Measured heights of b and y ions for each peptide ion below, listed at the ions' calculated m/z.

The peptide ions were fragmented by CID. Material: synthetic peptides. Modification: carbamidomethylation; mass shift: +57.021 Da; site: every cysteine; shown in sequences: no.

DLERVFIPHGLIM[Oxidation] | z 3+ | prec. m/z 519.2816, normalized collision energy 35
695.896=1.00 (b12²⁺)
639.354=0.47 (b11²⁺)
683.354=0.37 (y6)
664.363=0.22 (y11²⁺)
760.399=0.15 (b6)
166.053=0.14 (y1)
279.137=0.10 (y2)
873.483=0.09 (b7)
796.439=0.05 (y7)
613.330=0.04 (b5)
229.118=0.03 (b2)
599.842=0.02 (y10²⁺)
554.301=0.01 (b9²⁺)
293.655=0.01 (y5²⁺)
943.507=0.01 (y8)
307.169=0.01 (b5²⁺)
358.161=0.01 (b3)
449.243=0.01 (y4)
586.302=0.01 (y5)
1107.595=0.01 (b9)
257.635=0.01 (b4²⁺)
720.905=0.01 (y12²⁺)
970.536=0.01 (b8)
392.221=0.01 (y3)
1042.575=0.01 (y9)
1277.700=0.01 (b11)
342.181=0.01 (y6²⁺)
1164.616=0.01 (b10)

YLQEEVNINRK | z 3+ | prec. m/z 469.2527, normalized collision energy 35
565.302=1.00 (y9²⁺)
501.272=0.15 (y8²⁺)
621.844=0.14 (y10²⁺)
277.155=0.13 (b2)
372.230=0.03 (y6²⁺)
436.751=0.03 (y7²⁺)
405.213=0.02 (b3)
762.367=0.01 (b6)
322.696=0.01 (y5²⁺)
417.257=0.01 (y3)
663.298=0.01 (b5)
534.256=0.01 (b4)
630.323=0.01 (b10²⁺)
530.341=0.01 (y4)
644.384=0.01 (y5)
147.113=0.01 (y1)
872.495=0.01 (y7)
152.111=0.01 (y2²⁺)
743.452=0.01 (y6)
303.214=0.01 (y2)
876.410=0.01 (b7)
1001.537=0.01 (y8)
209.132=0.01 (y3²⁺)

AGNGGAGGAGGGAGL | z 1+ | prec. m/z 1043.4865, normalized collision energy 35
616.305=1.00 (y9)
801.385=0.98 (y12)
855.370=0.92 (b13)
915.428=0.52 (y13)
744.363=0.41 (y11)
912.392=0.38 (b14)
687.342=0.32 (y10)
559.283=0.30 (y8)
613.269=0.22 (b9)
784.333=0.21 (b12)
502.262=0.19 (y7)
727.312=0.18 (b11)
670.290=0.15 (b10)
972.449=0.12 (y14)
485.210=0.09 (b7)
428.189=0.08 (b6)
431.225=0.08 (y6)
542.232=0.06 (b8)
300.130=0.03 (b4)
357.152=0.02 (b5)
374.203=0.02 (y5)
317.182=0.01 (y4)

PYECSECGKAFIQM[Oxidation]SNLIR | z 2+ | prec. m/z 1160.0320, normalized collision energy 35
1137.609=1.00 (y9)
1208.646=0.66 (y10)
1111.418=0.64 (b9)
1111.506=0.64 (y18²⁺)
877.456=0.55 (y7)
965.453=0.52 (y16²⁺)
1442.608=0.51 (b12)
990.540=0.49 (y8)
1329.524=0.48 (b11)
1182.455=0.44 (b10)
1553.793=0.41 (y13)
926.302=0.35 (b7)
1393.762=0.33 (y12)
1029.974=0.20 (y17²⁺)
1570.667=0.14 (b13)
602.362=0.13 (y5)
1717.702=0.12 (b14)
749.397=0.11 (y6)
766.271=0.11 (b6)
550.197=0.11 (b4)
1336.741=0.10 (y11)
983.323=0.09 (b8)
1682.835=0.07 (y14)
1016.434=0.06 (b17²⁺)
1769.867=0.05 (y15)
859.355=0.05 (b14²⁺)
1072.976=0.05 (b18²⁺)
401.287=0.05 (y3)
390.166=0.05 (b3)
885.437=0.04 (y15²⁺)
515.330=0.04 (y4)
637.229=0.04 (b5)
668.874=0.03 (y11²⁺)
959.892=0.03 (b16²⁺)
1929.898=0.03 (y16)
785.837=0.02 (b13²⁺)
1918.777=0.01 (b16)
569.308=0.01 (y9²⁺)
556.213=0.01 (b9²⁺)
1804.734=0.01 (b15)
697.385=0.01 (y12²⁺)

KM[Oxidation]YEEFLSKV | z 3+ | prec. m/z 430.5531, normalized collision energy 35
246.181=1.00 (y2)
422.681=0.84 (b6²⁺)
446.297=0.84 (y4)
333.213=0.66 (y3)
697.286=0.52 (b5)
297.186=0.49 (y5²⁺)
586.786=0.48 (b9²⁺)
479.223=0.41 (b7²⁺)
349.147=0.37 (b5²⁺)
593.366=0.26 (y5)
223.652=0.18 (y4²⁺)
844.355=0.14 (b6)
568.244=0.10 (b4)
522.739=0.08 (b8²⁺)
581.278=0.04 (y9²⁺)
284.625=0.03 (b4²⁺)
722.408=0.02 (y6)
276.138=0.02 (b2)
439.201=0.02 (b3)
167.110=0.02 (y3²⁺)
1044.471=0.02 (b8)
957.439=0.02 (b7)
220.104=0.01 (b3²⁺)
426.229=0.01 (y7²⁺)
123.594=0.01 (y2²⁺)

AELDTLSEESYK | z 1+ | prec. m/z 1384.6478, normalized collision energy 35
956.457=1.00 (y8)
1184.568=0.67 (y10)
742.325=0.55 (y6)
1071.484=0.23 (y9)
526.251=0.20 (y4)
855.409=0.18 (y7)
655.293=0.15 (y5)
988.447=0.14 (b9)
643.330=0.11 (b6)
859.404=0.10 (b8)
1075.479=0.10 (b10)
1238.542=0.07 (b11)
730.362=0.05 (b7)
530.246=0.04 (b5)
397.208=0.04 (y3)
1313.611=0.03 (y11)
429.198=0.02 (b4)

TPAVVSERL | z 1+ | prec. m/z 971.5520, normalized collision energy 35
840.457=1.00 (b8)
773.452=0.40 (y7)
468.282=0.18 (b5)
288.203=0.18 (y2)
702.414=0.13 (y6)
870.504=0.11 (y8)
369.213=0.08 (b4)
504.278=0.05 (y4)
417.246=0.05 (y3)
603.346=0.05 (y5)
684.356=0.05 (b7)
555.314=0.04 (b6)
270.145=0.01 (b3)

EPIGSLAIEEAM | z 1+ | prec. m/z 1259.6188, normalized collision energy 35
1110.568=1.00 (b11)
1039.531=0.53 (b10)
781.445=0.43 (b8)
910.488=0.35 (b9)
668.361=0.18 (b7)
920.439=0.08 (y9)
597.324=0.07 (b6)
1033.523=0.05 (y10)
776.386=0.04 (y7)
663.302=0.03 (y6)
1130.576=0.02 (y11)
592.265=0.02 (y5)
479.181=0.02 (y4)
397.208=0.02 (b4)
863.418=0.02 (y8)
484.240=0.01 (b5)

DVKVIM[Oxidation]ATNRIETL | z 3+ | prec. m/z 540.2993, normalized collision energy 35
744.398=1.00 (b13²⁺)
693.874=0.71 (b12²⁺)
629.353=0.37 (b11²⁺)
745.420=0.24 (y6)
233.150=0.16 (y2)
475.276=0.09 (y4)
437.739=0.09 (b8²⁺)
572.811=0.08 (b10²⁺)
702.385=0.06 (b6)
702.898=0.06 (y12²⁺)
362.192=0.04 (y3)
351.696=0.04 (b6²⁺)
215.103=0.04 (b2)
423.738=0.03 (y7²⁺)
387.215=0.03 (b7²⁺)
555.350=0.02 (b5)
631.377=0.02 (y5)
773.423=0.02 (b7)
459.256=0.02 (y8²⁺)
917.505=0.02 (y8)
442.266=0.01 (b4)
846.468=0.01 (y7)
589.316=0.01 (y10²⁺)
373.214=0.01 (y6²⁺)
343.198=0.01 (b3)
316.192=0.01 (y5²⁺)
752.432=0.01 (y13²⁺)
874.470=0.01 (b8)
278.179=0.01 (b5²⁺)
172.102=0.01 (b3²⁺)
988.513=0.01 (b9)

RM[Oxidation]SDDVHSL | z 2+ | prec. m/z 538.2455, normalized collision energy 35
506.203=1.00 (b4)
429.182=0.92 (b7²⁺)
621.230=0.84 (b5)
472.698=0.80 (b8²⁺)
720.298=0.56 (b6)
455.261=0.41 (y4)
356.193=0.11 (y3)
857.357=0.08 (b7)
570.288=0.05 (y5)
219.134=0.05 (y2)
460.195=0.01 (y8²⁺)
919.383=0.01 (y8)
391.176=0.01 (b3)
343.161=0.01 (y6²⁺)
304.144=0.01 (b2)
772.347=0.01 (y7)
360.653=0.01 (b6²⁺)
685.315=0.01 (y6)
944.389=0.01 (b8)
228.134=0.01 (y4²⁺)
285.648=0.01 (y5²⁺)

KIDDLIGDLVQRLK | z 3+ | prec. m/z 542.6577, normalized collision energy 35
749.435=1.00 (y13²⁺)
692.893=0.78 (y12²⁺)
378.758=0.36 (y6²⁺)
643.425=0.24 (y5)
870.457=0.22 (b8)
577.866=0.18 (y10²⁺)
416.298=0.13 (y3)
464.782=0.13 (y8²⁺)
928.557=0.12 (y8)
683.888=0.12 (b12²⁺)
871.536=0.11 (y7)
756.509=0.10 (y6)
544.357=0.09 (y4)
740.430=0.09 (b13²⁺)
983.541=0.08 (b9)
585.324=0.08 (b5)
698.408=0.06 (b6)
472.240=0.05 (b4)
521.324=0.05 (y9²⁺)
357.213=0.03 (b3)
755.430=0.02 (b7)
242.186=0.02 (b2)
272.682=0.02 (y4²⁺)
260.197=0.02 (y2)
1041.641=0.01 (y9)
1082.609=0.01 (b10)
349.708=0.01 (b6²⁺)
378.219=0.01 (b7²⁺)
492.274=0.01 (b9²⁺)
605.838=0.01 (b11²⁺)
208.653=0.01 (y3²⁺)
1210.668=0.01 (b11)
293.166=0.01 (b5²⁺)
1154.726=0.01 (y10)
1269.753=0.01 (y11)
179.110=0.01 (b3²⁺)
1366.769=0.01 (b12)
1384.779=0.01 (y12)
541.808=0.01 (b10²⁺)

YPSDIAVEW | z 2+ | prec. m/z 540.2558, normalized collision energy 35
875.415=1.00 (b8)
205.097=0.65 (y1)
746.372=0.56 (b7)
463.182=0.40 (b4)
334.140=0.29 (y2)
647.304=0.21 (b6)
504.245=0.18 (y4)
576.266=0.17 (b5)
819.388=0.15 (y7)
261.123=0.10 (b2)
433.208=0.08 (y3)
732.356=0.05 (y6)
348.155=0.04 (b3)
617.329=0.03 (y5)
916.441=0.02 (y8)

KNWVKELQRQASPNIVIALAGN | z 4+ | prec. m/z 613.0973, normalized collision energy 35
692.729=1.00 (b18³⁺)
1038.589=0.20 (b18²⁺)
631.355=0.18 (b16³⁺)
669.050=0.14 (b17³⁺)
261.119=0.11 (y3)
190.082=0.11 (y2)
598.332=0.07 (b15³⁺)
946.529=0.07 (b16²⁺)
734.905=0.06 (b12²⁺)
736.415=0.06 (y20³⁺)
374.203=0.06 (y4)
896.995=0.04 (b15²⁺)
897.497=0.04 (y17²⁺)
445.241=0.03 (y5)
558.325=0.03 (y6)
1003.071=0.02 (b17²⁺)
560.637=0.02 (b14³⁺)
776.434=0.02 (y15²⁺)
657.393=0.02 (y7)
262.482=0.02 (b6³⁺)
1095.131=0.02 (b19²⁺)
243.145=0.01 (b2)
591.841=0.01 (b9²⁺)
528.293=0.01 (b4)
840.452=0.01 (b14²⁺)
691.389=0.01 (b11²⁺)
770.477=0.01 (y8)
655.870=0.01 (b10²⁺)
674.388=0.01 (y19³⁺)
832.976=0.01 (y16²⁺)
981.573=0.01 (y10)
490.272=0.01 (b12³⁺)
522.623=0.01 (b13³⁺)
1026.573=0.01 (b8)
641.365=0.01 (y18³⁺)
898.515=0.01 (b7)
429.224=0.01 (b3)
961.545=0.01 (y18²⁺)
394.896=0.01 (b9³⁺)
783.431=0.01 (b13²⁺)
884.520=0.01 (y9)
300.176=0.01 (b7³⁺)
1068.605=0.01 (y11)
393.219=0.01 (b6²⁺)
342.863=0.01 (b8³⁺)
215.116=0.01 (b3²⁺)